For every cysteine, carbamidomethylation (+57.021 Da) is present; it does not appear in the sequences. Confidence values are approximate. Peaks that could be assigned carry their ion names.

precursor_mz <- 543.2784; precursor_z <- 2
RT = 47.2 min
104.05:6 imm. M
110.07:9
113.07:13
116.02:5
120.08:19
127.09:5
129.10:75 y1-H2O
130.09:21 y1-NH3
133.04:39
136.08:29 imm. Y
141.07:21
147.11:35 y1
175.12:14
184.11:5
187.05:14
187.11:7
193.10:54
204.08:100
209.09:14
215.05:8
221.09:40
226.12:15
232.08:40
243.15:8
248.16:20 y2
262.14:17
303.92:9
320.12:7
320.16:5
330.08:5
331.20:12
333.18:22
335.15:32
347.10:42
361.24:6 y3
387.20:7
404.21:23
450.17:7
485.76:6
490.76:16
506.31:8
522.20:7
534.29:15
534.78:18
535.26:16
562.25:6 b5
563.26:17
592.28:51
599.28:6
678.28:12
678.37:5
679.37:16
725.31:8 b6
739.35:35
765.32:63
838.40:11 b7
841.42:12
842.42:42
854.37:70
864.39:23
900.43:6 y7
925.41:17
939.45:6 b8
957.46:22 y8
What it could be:
1) KGMNMYLTK [0.90]
Modified residues: none
Calculated monoisotopic mass: 1084.5409 Da
Precursor error: +1.2 ppm
Share of listed intensity explained: 19%
Cleavages seen: 6 of 8
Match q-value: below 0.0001
Protein match: Puromycin-sensitive aminopeptidase (Npepps, Q11011)
Residues: 460-468
Protein's organism: Mus musculus
Measured neutral mass: 1084.542 Da
Order not fixed by the main ion series: M3-M5
Likely also present: GYVSDIDCR (2+, m/z 542.74): 175.12 (y1) | 221.09 (b2) | 320.16 (b3) | 335.15 (y2) | 450.17 (y3) | 563.26 (y4) | 678.28 (y5) | 765.32 (y6) | 864.39 (y7)

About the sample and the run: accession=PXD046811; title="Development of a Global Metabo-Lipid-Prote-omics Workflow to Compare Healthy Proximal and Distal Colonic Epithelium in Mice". Taxon: Mus musculus. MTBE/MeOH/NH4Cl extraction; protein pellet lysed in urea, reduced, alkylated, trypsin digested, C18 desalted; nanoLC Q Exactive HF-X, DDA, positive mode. Sample conditions: genotype: wild type; health: healthy. The protease used was trypsin. Data were collected with HCD fragmentation on Q Exactive HF-X.